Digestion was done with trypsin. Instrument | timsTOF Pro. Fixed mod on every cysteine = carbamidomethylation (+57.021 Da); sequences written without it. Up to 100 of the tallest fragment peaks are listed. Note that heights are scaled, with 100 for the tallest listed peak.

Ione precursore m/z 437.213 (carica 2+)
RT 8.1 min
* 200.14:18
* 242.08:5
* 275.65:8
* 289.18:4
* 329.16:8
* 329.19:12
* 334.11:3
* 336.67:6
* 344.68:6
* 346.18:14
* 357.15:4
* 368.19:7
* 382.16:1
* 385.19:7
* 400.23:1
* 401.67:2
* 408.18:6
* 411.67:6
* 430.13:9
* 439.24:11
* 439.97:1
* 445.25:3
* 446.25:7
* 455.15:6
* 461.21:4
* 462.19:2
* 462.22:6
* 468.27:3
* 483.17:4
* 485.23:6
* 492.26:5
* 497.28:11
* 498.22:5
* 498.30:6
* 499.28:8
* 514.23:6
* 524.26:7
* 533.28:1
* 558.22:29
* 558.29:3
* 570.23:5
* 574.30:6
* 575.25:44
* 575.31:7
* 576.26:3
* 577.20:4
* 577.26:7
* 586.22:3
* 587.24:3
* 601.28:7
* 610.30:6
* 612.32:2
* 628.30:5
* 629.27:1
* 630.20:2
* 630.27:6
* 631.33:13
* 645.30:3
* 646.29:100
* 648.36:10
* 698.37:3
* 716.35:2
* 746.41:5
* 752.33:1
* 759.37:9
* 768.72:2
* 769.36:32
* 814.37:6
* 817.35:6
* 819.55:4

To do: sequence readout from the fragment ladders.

In neutral form, the 2+ precursor at m/z 437.213 has a mass of 872.411 Da.

y-ion series, C-terminus onward, starting at 19.018 (water plus a proton):
y? 346.18: +327.16 = unidentified residues
y? 461.21: +115.03 = D
y? 575.25: +114.04 = N
y? 646.29: +71.04 = A
y? 759.37: +113.08 = L/I
Step from the last y ion to MH+: 114.05 = N

Sequence with mass gaps: NLAND[327.16 Da]. Read L as L or I.

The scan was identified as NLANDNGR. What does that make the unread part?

NGR accounts for the 327.16 gap (calc. 327.166).
Whole peptide: calculated 872.410 Da, measured 872.411.

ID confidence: near certain
Annotation: 329.16 = y3-NH3+; 346.18 = y3+; 461.21 = y4+; 558.22 = y5-NH3+; 575.25 = y5+; 629.27 = y6-NH3+; 646.29 = y6+; 759.37 = y7+